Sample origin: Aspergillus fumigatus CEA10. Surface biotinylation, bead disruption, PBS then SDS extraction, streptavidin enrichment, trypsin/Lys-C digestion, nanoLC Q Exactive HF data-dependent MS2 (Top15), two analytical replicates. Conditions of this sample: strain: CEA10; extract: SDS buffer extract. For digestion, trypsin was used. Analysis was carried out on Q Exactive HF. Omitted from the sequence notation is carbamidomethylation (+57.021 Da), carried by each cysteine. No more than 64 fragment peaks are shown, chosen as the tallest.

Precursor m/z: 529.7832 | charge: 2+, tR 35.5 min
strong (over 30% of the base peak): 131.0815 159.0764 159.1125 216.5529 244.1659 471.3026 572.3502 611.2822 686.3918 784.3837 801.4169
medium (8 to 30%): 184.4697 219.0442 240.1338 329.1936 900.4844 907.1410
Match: ASVDNTARPK, probability 99%
Calculated mass: 1057.5516 Da; Precursor mass error: +0.2 ppm; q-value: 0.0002; Organism: Aspergillus fumigatus; Order taken from the database: A1-S2, A7-R8, P9-K10
Ion assignments: 131.08 a2, 159.08 b2, 240.13 b3-H2O, 244.17 y2, 329.19 internal-TAR, 471.30 y4, 572.35 y5, 686.39 y6, 784.38 y7-NH3, 801.42 y7, 900.48 y8